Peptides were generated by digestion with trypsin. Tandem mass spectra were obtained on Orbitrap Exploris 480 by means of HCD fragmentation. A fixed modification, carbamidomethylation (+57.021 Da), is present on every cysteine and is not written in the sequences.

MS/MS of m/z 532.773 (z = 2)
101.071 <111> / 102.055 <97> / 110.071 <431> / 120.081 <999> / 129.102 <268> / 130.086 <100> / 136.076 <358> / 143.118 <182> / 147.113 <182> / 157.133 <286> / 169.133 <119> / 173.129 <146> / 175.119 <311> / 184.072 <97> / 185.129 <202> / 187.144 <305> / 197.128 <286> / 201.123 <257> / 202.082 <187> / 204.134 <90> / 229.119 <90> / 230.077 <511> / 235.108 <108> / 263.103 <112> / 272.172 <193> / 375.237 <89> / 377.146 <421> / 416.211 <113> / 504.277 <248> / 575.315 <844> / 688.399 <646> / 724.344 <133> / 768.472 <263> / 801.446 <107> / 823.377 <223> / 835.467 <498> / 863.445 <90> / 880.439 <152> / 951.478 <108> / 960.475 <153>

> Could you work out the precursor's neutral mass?
Evaluating 2 × (m/z − 1.00728) gives 1063.531 Da.

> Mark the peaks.
m/z 175.119: y1 +R
m/z 375.237: y3 +VT
m/z 504.277: y4 +E
m/z 575.315: y5 +A
m/z 688.399: y6 +L
m/z 835.467: y7 +F
m/z 230.077: b2 +ND
m/z 377.146: b3 +F
m/z 202.082: a2
m/z 157.133: int LA-CO
m/z 173.129: int VT-CO
m/z 185.129: int LA
m/z 201.123: int VT
m/z 229.119: int EV
m/z 235.108: int DF-CO
m/z 263.103: int DF
m/z 102.055: Imm-E
m/z 120.081: Imm-F

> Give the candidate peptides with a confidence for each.
NDFLAEVTR
Match confidence: secure, 99%